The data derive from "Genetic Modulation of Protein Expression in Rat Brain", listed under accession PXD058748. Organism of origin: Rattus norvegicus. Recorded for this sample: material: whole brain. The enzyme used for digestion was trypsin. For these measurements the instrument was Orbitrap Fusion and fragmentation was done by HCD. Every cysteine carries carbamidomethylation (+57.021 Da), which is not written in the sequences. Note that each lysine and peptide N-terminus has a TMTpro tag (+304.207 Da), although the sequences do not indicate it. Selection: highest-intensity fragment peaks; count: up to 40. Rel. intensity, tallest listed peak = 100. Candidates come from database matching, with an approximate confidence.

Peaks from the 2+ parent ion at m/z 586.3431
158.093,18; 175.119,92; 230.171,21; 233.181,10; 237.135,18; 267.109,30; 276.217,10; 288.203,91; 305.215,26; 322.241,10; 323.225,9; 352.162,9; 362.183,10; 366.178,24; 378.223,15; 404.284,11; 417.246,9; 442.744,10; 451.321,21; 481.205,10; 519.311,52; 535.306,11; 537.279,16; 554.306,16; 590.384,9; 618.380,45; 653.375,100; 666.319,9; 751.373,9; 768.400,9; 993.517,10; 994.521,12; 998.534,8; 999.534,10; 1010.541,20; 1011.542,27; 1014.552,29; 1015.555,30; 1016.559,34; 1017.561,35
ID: VDVHELR
Estimated confidence: firm, 99%
Monoisotopic mass: 1170.6682 Da | Explained intensity: 65% | Bond coverage: 6 of 6 | Measured neutral mass: 1170.672 Da
Marked peaks: 175.119 y1, 288.203 y2, 417.246 y3, 554.306 y4, 653.375 y5, 768.400 y6, 404.284 b1, 519.311 b2, 618.380 b3, 378.223 b4^2, 442.744 b5^2, 158.093 y1-NH3, 537.279 y4-NH3, 751.373 y6-NH3, 590.384 a3, 237.135 int. VH, 267.109 int. HE, 352.162 int. DVH, 366.178 int. VHE, 481.205 int. DVHE, 305.215 intact tag